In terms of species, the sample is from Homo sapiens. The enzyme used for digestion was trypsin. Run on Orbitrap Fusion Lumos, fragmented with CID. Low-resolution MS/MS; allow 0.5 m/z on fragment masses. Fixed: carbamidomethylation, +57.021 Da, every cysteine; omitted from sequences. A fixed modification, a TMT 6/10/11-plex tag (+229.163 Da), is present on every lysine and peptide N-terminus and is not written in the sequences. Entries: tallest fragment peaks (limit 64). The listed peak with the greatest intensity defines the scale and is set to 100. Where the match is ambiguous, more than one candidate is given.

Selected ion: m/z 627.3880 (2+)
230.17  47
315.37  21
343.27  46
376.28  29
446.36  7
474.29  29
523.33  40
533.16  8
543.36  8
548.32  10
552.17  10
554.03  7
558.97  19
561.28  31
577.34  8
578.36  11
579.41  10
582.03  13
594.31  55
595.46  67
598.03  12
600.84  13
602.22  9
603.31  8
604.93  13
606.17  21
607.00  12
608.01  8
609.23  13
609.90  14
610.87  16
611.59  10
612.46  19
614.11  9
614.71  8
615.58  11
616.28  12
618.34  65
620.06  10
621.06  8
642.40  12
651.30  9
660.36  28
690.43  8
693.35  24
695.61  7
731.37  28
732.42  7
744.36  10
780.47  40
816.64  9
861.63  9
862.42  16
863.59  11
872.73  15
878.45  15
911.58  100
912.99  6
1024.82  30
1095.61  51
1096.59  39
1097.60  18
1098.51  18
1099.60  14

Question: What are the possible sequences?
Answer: IMSVAFK
Est. probability: 0.99

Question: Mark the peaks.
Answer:
ion	m/z
y6	911.58
prec-18^2	618.34
y3	594.31
b1	343.27
y5	780.47
y2	523.33
b3	561.28
b2	474.29
y1	376.28
b4	660.36
b5	731.37
y4	693.35
b6	878.45
b4-18	642.40
b3-18	543.36
y3-17	577.34
b5+i	732.42
a2	446.36